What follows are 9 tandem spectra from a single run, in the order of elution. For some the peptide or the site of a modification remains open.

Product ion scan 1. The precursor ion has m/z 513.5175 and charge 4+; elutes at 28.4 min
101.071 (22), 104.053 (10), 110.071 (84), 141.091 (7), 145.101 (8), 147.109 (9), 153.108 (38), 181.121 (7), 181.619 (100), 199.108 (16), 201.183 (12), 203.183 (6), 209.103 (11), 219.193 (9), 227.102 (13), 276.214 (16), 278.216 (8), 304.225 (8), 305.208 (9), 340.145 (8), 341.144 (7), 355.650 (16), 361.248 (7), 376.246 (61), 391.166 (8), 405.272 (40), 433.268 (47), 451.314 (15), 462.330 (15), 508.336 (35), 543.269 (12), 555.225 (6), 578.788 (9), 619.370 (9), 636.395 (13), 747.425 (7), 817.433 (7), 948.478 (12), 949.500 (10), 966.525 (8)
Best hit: unidentified
Measured neutral mass: 2050.041 Da

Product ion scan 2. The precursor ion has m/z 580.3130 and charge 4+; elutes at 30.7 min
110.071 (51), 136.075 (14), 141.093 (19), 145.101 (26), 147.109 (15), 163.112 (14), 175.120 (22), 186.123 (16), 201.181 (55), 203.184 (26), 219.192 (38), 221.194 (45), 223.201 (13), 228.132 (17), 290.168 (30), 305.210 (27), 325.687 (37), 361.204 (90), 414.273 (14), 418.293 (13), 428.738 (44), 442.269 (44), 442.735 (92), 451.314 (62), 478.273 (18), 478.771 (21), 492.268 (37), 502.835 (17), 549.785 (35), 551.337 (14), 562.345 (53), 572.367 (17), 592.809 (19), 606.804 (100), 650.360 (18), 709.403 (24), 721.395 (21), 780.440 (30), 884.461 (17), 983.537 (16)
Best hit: (itraq8)-HHAAYVN(deam)NLNVAEEK(itraq8)
Conf.: likely, 70%
Runners-up: (itraq8)-HHAAYVNN(deam)LNVAEEK(itraq8) (unlikely, 20%)
Measured neutral mass: 2317.223 Da
Ions assigned, assuming the first:
110.071 51 immonium H
136.075 14 immonium Y
141.093 19 unknown
145.101 26 unknown
147.109 15 unknown
163.112 14 unknown
175.120 22 unknown
186.123 16 unknown
201.181 55 unknown
203.184 26 unknown
219.192 38 unknown
221.194 45 unknown
223.201 13 unknown
228.132 17 internal NL
290.168 30 b2++
305.210 27 intact tag
325.687 37 b3++
361.204 90 b4++
414.273 14 a1
418.293 13 unknown
428.738 44 unknown
442.269 44 b1
442.735 92 b5++
451.314 62 y1
478.273 18 unknown
478.771 21 unknown
492.268 37 b6++
502.835 17 unknown
549.785 35 b7++
551.337 14 a2
562.345 53 y2-H2O
572.367 17 unknown
592.809 19 unknown
606.804 100 b8++
650.360 18 b3
709.403 24 y3
721.395 21 b4
780.440 30 y4
884.461 17 b5
983.537 16 b6

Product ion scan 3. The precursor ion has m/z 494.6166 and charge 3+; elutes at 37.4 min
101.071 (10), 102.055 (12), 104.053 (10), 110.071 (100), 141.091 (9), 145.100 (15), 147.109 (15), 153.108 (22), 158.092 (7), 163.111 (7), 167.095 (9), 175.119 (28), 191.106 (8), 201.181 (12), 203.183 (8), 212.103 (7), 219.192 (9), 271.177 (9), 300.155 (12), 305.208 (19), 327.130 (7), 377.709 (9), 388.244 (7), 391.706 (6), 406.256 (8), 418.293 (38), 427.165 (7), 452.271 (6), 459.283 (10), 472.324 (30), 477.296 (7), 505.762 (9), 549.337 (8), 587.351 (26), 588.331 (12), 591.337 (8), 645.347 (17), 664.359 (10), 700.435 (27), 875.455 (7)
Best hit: (itraq8)-PGEGHLDALLR
Conf.: confident, 99%
Runners-up: none close
Error: -1.7 ppm
Measured neutral mass: 1480.828 Da
Ions assigned:
101.071 10 unknown
102.055 12 immonium E
104.053 10 unknown
110.071 100 immonium H
141.091 9 unknown
145.100 15 unknown
147.109 15 unknown
153.108 22 unknown
158.092 7 y1-NH3
163.111 7 unknown
167.095 9 unknown
175.119 28 y1
191.106 8 unknown
201.181 12 unknown
203.183 8 unknown
212.103 7 unknown
219.192 9 unknown
271.177 9 y2-NH3
300.155 12 internal LDA
305.208 19 unknown
327.130 7 unknown
377.709 9 unknown
388.244 7 unknown
391.706 6 b5++
406.256 8 unknown
418.293 38 unknown
427.165 7 unknown
452.271 6 unknown
459.283 10 b2
472.324 30 y4
477.296 7 unknown
505.762 9 b7++
549.337 8 unknown
587.351 26 y5
588.331 12 b3
591.337 8 unknown
645.347 17 b4
664.359 10 unknown
700.435 27 y6
875.455 7 unknown

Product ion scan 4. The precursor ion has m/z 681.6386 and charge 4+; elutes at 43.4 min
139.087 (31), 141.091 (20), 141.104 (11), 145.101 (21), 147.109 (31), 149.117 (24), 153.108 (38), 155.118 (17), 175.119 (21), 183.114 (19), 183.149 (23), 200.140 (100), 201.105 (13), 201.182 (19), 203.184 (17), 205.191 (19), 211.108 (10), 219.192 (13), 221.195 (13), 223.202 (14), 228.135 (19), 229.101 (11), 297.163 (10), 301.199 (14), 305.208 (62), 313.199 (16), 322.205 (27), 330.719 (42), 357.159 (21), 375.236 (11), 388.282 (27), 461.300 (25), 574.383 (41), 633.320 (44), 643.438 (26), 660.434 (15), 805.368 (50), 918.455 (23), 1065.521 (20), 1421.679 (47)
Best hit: NLK(itraq8)PIK(itraq8)PMQFLGDEETVR
Conf.: confident, 99%
Runners-up: none close
Error: -1.8 ppm
From protein: Phosphoglycerate mutase (PGAM1, A0A452FR97)
Measured neutral mass: 2722.525 Da
Ions assigned:
139.087 31 unknown
141.091 20 unknown
141.104 11 unknown
145.101 21 unknown
147.109 31 unknown
149.117 24 unknown
153.108 38 unknown
155.118 17 unknown
175.119 21 y1
183.114 19 unknown
183.149 23 unknown
200.140 100 a2
201.105 13 internal PM-CO
201.182 19 unknown
203.184 17 unknown
205.191 19 unknown
211.108 10 b2-NH3
219.192 13 unknown
221.195 13 unknown
223.202 14 unknown
228.135 19 b2
229.101 11 internal PM
297.163 10 unknown
301.199 14 unknown
305.208 62 unknown
313.199 16 unknown
322.205 27 b3-NH3++
330.719 42 b3++
357.159 21 internal PMQ
375.236 11 y3
388.282 27 unknown
461.300 25 unknown
574.383 41 unknown
633.320 44 y5
643.438 26 unknown
660.434 15 b3
805.368 50 y7
918.455 23 y8
1065.521 20 y9
1421.679 47 y12

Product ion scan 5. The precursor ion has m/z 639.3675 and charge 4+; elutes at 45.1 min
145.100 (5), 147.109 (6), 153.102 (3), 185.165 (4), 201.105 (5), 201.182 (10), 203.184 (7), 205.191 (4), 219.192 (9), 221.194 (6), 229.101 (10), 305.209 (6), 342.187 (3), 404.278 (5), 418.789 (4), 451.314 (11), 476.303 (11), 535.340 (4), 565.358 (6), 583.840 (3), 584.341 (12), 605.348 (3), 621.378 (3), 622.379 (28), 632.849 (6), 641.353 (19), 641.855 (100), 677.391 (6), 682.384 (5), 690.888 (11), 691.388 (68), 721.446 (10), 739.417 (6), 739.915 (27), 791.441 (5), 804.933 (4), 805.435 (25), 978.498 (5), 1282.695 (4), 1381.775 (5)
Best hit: unassigned
Measured neutral mass: 2553.441 Da

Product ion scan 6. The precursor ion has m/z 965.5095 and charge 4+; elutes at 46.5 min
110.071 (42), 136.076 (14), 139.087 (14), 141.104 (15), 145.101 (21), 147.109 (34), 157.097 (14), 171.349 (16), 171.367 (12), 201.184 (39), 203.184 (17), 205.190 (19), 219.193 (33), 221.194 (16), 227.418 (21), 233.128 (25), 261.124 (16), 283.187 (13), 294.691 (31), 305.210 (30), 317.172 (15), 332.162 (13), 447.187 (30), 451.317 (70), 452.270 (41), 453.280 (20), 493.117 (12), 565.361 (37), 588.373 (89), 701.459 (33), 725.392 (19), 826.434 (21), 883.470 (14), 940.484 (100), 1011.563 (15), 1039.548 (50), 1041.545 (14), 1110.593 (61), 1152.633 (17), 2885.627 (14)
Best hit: (itraq8)-FLC(cam)TGGVAPYADPN(deam)TC(cam)K(itraq8)GDSGGPLIIHK(itraq8)
Conf.: possible, 60%
Runners-up: (itraq8)-FLC(cam)TGGVAPYADPNTC(cam)K(itraq8)GDSGGPLIIHK(itraq8) as its M+1 isotope (unlikely, 30%)
The extra dalton could be deamidation or an isotope peak.
Measured neutral mass: 3858.009 Da
Ions assigned, assuming the first:
110.071 42 immonium H
136.076 14 immonium Y
139.087 14 unknown
141.104 15 unknown
145.101 21 unknown
147.109 34 unknown
157.097 14 internal GV
171.349 16 unknown
171.367 12 unknown
201.184 39 unknown
203.184 17 unknown
205.190 19 unknown
219.193 33 unknown
221.194 16 unknown
227.418 21 unknown
233.128 25 internal PY-CO
261.124 16 internal PY
283.187 13 unknown
294.691 31 y2++
305.210 30 intact tag
317.172 15 unknown
332.162 13 internal APY
447.187 30 internal PYAD
451.317 70 y1
452.270 41 unknown
453.280 20 unknown
493.117 12 unknown
565.361 37 b2
588.373 89 y2
701.459 33 y3
725.392 19 b3
826.434 21 b4
883.470 14 b5
940.484 100 b6
1011.563 15 a7
1039.548 50 b7
1041.545 14 unknown
1110.593 61 b8
1152.633 17 unknown
2885.627 14 unknown

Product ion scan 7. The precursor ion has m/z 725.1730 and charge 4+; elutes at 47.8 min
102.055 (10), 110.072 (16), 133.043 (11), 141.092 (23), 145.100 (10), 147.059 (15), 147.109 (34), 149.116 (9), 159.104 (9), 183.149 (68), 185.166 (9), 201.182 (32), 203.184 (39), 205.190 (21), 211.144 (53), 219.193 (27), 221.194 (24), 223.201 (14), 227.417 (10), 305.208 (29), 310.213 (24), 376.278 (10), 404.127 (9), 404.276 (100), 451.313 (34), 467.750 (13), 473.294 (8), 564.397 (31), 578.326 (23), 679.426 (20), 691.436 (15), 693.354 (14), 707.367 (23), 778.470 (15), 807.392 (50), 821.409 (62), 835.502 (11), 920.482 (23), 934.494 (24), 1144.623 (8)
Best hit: (itraq8)-VC(pam)ENIPIVLC(cam)GNK(itraq8)VDIK(itraq8)
Conf.: likely, 75%
Runners-up: none close
Measured neutral mass: 2896.663 Da
Ions assigned:
102.055 10 immonium E
110.072 16 unknown
133.043 11 immonium C(cam)
141.092 23 unknown
145.100 10 unknown
147.059 15 unknown
147.109 34 unknown
149.116 9 unknown
159.104 9 unknown
183.149 68 unknown
185.166 9 unknown
201.182 32 unknown
203.184 39 unknown
205.190 21 unknown
211.144 53 unknown
219.193 27 unknown
221.194 24 unknown
223.201 14 unknown
227.417 10 unknown
305.208 29 unknown
310.213 24 internal PIV
376.278 10 a1
404.127 9 unknown
404.276 100 b1
451.313 34 y1
467.750 13 unknown
473.294 8 unknown
564.397 31 y2
578.326 23 b2
679.426 20 y3
691.436 15 y7++
693.354 14 unknown
707.367 23 b3
778.470 15 unknown
807.392 50 unknown
821.409 62 b4
835.502 11 unknown
920.482 23 unknown
934.494 24 b5
1144.623 8 b7

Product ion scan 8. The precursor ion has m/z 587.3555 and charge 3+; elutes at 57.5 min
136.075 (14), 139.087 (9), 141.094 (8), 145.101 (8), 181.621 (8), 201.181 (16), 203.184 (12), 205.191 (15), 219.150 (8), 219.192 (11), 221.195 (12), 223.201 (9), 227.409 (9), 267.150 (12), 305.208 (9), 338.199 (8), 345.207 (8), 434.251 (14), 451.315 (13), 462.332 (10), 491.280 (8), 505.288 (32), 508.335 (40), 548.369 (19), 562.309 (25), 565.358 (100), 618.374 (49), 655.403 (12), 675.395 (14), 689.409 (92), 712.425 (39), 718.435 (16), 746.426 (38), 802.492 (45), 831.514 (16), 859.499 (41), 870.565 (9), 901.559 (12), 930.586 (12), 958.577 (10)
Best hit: no reliable match
Measured neutral mass: 1759.045 Da

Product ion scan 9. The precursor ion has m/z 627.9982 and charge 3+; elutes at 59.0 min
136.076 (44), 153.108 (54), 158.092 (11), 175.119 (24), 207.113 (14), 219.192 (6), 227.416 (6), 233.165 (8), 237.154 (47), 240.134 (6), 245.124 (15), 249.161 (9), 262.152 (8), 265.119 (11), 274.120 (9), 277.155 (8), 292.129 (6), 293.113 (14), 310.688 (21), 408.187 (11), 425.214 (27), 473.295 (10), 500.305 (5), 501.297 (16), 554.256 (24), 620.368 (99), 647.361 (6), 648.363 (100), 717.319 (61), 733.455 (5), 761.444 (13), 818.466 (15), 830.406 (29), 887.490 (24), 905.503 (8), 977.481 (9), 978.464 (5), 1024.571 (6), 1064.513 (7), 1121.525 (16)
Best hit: (itraq8)-D(-h2o)VFLGSFLYEYSR
Conf.: probable, 90%
Runners-up: none close
Error: +6.0 ppm
Measured neutral mass: 1880.973 Da
Ions assigned:
136.076 44 immonium Y
153.108 54 unknown
158.092 11 y1-NH3
175.119 24 y1
207.113 14 unknown
219.192 6 unknown
227.416 6 unknown
233.165 8 unknown
237.154 47 unknown
240.134 6 unknown
245.124 15 y2-NH3
249.161 9 internal LY-CO
262.152 8 y2
265.119 11 internal YE-CO
274.120 9 internal GSF-H2O
277.155 8 internal LY
292.129 6 internal GSF
293.113 14 internal YE
310.688 21 unknown
408.187 11 y3-NH3
425.214 27 y3
473.295 10 a2
500.305 5 unknown
501.297 16 b2
554.256 24 y4
620.368 99 a3
647.361 6 unknown
648.363 100 b3
717.319 61 y5
733.455 5 a4
761.444 13 b4
818.466 15 b5
830.406 29 y6
887.490 24 b6-H2O
905.503 8 b6
977.481 9 y7
978.464 5 unknown
1024.571 6 unknown
1064.513 7 y8
1121.525 16 y9

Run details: Sampled organism(s): Capra hircus. The sample: strain: Anhui white goat; material: ovary; itraq mix: prepubertal and pubertal ovaries. The digesting enzyme was trypsin. Recorded on Q Exactive HF.